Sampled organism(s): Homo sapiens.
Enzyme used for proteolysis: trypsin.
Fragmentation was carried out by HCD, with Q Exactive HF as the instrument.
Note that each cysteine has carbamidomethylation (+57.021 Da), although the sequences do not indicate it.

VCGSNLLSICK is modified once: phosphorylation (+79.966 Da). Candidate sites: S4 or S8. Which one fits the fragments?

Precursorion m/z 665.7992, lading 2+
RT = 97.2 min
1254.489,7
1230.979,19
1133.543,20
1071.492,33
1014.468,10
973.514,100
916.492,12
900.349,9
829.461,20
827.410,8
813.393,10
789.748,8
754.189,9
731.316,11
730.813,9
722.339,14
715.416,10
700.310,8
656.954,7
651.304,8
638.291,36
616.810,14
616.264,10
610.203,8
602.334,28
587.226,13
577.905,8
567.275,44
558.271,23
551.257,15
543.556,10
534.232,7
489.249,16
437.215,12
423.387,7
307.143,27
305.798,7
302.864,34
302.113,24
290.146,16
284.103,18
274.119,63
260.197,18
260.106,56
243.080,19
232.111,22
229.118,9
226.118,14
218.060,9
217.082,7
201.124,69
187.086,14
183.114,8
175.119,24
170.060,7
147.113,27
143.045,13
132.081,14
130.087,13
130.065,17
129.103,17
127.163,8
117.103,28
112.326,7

A fit to y4 at 587.226 and y5 at 700.310 is obtained with S8 and not with S4. With the modification at S8, the peptide reads VCGSNLLS(+79.97)ICK.

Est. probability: 99%
Ions assigned:
129.103 → y1-H2O
130.087 → y1-NH3
147.113 → y1
218.060 → int(CG)
232.111 → a2
260.106 → b2
307.143 → y2
489.249 → y4-H3PO4
567.275 → y10-H3PO4^2+
587.226 → y4
602.334 → y5-H3PO4
616.264 → y10^2+
616.810 → parent-H3PO4^2+
700.310 → y5
715.416 → y6-H3PO4
813.393 → y6
829.461 → y7-H3PO4
916.492 → y8-H3PO4
973.514 → y9-H3PO4
1014.468 → y8
1071.492 → y9
1133.543 → y10-H3PO4